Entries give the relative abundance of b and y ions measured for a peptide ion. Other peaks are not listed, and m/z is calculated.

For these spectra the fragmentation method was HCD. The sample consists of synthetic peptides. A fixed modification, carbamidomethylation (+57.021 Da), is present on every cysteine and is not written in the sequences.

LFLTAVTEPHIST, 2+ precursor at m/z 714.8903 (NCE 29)
261.160   1.000 (b2)
554.293   0.684 (y5)
1055.537   0.408 (y10)
784.384   0.356 (y7)
954.489   0.326 (y9)
883.452   0.307 (y8)
1168.621   0.234 (y11)
374.244   0.158 (b3)
555.303   0.109 (b10++)
683.336   0.098 (y6)
546.329   0.095 (b5)
475.292   0.094 (b4)
457.241   0.037 (y4)
645.397   0.032 (b6)
584.814   0.026 (y11++)
207.098   0.017 (y2)
1315.689   0.017 (y12)
442.230   0.012 (y8++)
1222.683   0.006 (b11)
320.182   0.005 (y3)

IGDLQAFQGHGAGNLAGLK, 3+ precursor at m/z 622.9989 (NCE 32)
286.140   1.000 (b3)
877.453   0.988 (y18++)
670.857   0.910 (y14++)
800.462   0.569 (y9)
994.543   0.422 (y11)
635.339   0.405 (y13++)
791.428   0.357 (y16++)
734.886   0.322 (y15++)
171.113   0.297 (b2)
317.218   0.280 (y3)
848.942   0.266 (y17++)
147.113   0.203 (y1)
937.521   0.184 (y10)
469.264   0.171 (y10++)
672.404   0.163 (y7)
1269.670   0.152 (y13)
388.255   0.144 (y4)
497.775   0.132 (y11++)
1122.601   0.130 (y12)
561.804   0.128 (y12++)
743.441   0.112 (y8)
1340.707   0.101 (y14)
260.197   0.087 (y2)
399.224   0.083 (b4)
501.340   0.051 (y5)
527.282   0.044 (b5)
683.829   0.032 (b14++)
598.296   0.029 (b12++)
740.371   0.027 (b15++)
615.382   0.026 (y6)
1366.650   0.018 (b14)
1607.792   0.017 (b17)
860.942   0.011 (b18++)
804.400   0.010 (b17++)
159.113   0.008 (y3++)

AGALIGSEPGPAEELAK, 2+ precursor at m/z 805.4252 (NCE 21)
911.483   1.000 (y9)
1184.579   0.691 (y12)
426.271   0.418 (b5)
313.187   0.407 (b4)
796.420   0.396 (b9)
699.367   0.377 (b8)
649.335   0.182 (y13++)
1127.558   0.166 (y11)
1040.526   0.163 (y10)
1297.663   0.156 (y13)
483.293   0.109 (b6)
705.877   0.094 (y14++)
200.103   0.090 (b3)
570.325   0.073 (b7)
757.409   0.053 (y7)
147.113   0.042 (y1)
218.150   0.036 (y2)
460.277   0.029 (y4)
592.793   0.029 (y12++)

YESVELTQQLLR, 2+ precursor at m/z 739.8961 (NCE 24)
1000.579   1.000 (y8)
1186.679   0.838 (y10)
758.452   0.809 (y6)
293.113   0.720 (b2)
871.536   0.625 (y7)
380.145   0.328 (b3)
657.404   0.312 (y5)
1099.647   0.227 (y9)
529.346   0.199 (y4)
288.203   0.197 (y2)
175.119   0.194 (y1)
401.287   0.123 (y3)
608.256   0.119 (b5)
593.843   0.099 (y10++)
479.214   0.088 (b4)
721.340   0.081 (b6)
500.793   0.048 (y8++)
1191.589   0.046 (b10)
822.388   0.036 (b7)
1315.722   0.035 (y11)
1304.673   0.032 (b11)
1078.505   0.031 (b9)
550.327   0.023 (y9++)
950.447   0.022 (b8)
436.272   0.005 (y7++)
379.730   0.004 (y6++)

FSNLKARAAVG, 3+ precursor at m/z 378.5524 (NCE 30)
493.791   1.000 (y10++)
544.320   0.654 (y6)
672.415   0.601 (y7)
480.275   0.271 (b9++)
785.499   0.225 (y8)
393.253   0.175 (y8++)
450.275   0.151 (y9++)
235.108   0.141 (b2)
175.108   0.135 (y2)
473.283   0.114 (y5)
444.756   0.110 (b8++)
409.238   0.098 (b7++)
336.711   0.081 (y7++)
349.151   0.078 (b3)
959.542   0.022 (b9)

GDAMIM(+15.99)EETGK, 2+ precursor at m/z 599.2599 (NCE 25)
823.387   1.000 (y7)
710.303   0.849 (y6)
244.093   0.448 (b3)
513.236   0.388 (y9++)
954.427   0.341 (y8)
375.133   0.271 (b4)
477.717   0.241 (y8++)
488.217   0.171 (b5)
563.267   0.167 (y5)
305.182   0.140 (y3)
412.197   0.134 (y7++)
204.134   0.124 (y2)
1025.464   0.101 (y9)
434.225   0.074 (y4)
173.056   0.059 (b2)
635.253   0.053 (b6)
994.386   0.045 (b9)
893.338   0.031 (b8)
147.113   0.021 (y1)
764.295   0.020 (b7)
570.749   0.012 (y10++)
1051.407   0.008 (b10)

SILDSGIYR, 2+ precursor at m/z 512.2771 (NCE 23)
823.431   1.000 (y7)
201.123   0.489 (b2)
710.347   0.397 (y6)
595.320   0.182 (y5)
412.219   0.136 (y7++)
314.207   0.089 (b3)
508.288   0.079 (y4)
429.234   0.041 (b4)
338.182   0.027 (y2)
468.761   0.019 (y8++)
516.266   0.018 (b5)
451.266   0.014 (y3)
175.119   0.013 (y1)
686.372   0.009 (b7)
573.288   0.006 (b6)
849.435   0.002 (b8)
936.515   0.002 (y8)

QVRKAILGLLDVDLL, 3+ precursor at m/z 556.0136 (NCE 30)
711.427   1.000 (b13++)
604.380   0.491 (b11++)
132.102   0.366 (y1)
245.186   0.121 (y2)
546.866   0.100 (b10++)
653.914   0.094 (b12++)
490.324   0.089 (b9++)
696.452   0.048 (b6)
767.969   0.046 (b14++)
809.536   0.046 (b7)
979.641   0.041 (b9)
866.557   0.037 (b8)
583.367   0.026 (b5)
433.782   0.015 (b8++)
228.134   0.014 (b2)
405.271   0.010 (b7++)
1207.752   0.010 (b11)
1092.725   0.009 (b10)
384.235   0.009 (b3)
1421.848   0.005 (b13)

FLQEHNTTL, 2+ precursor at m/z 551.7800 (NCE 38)
132.102   1.000 (y1)
261.160   0.850 (b2)
585.299   0.663 (y5)
769.363   0.462 (b6)
655.320   0.412 (b5)
842.400   0.318 (y7)
870.410   0.220 (b7)
389.218   0.218 (b3)
955.484   0.153 (y8)
714.342   0.126 (y6)
518.261   0.120 (b4)
421.704   0.099 (y7++)
385.185   0.075 (b6++)
448.240   0.041 (y4)
435.709   0.034 (b7++)
334.197   0.028 (y3)
328.164   0.027 (b5++)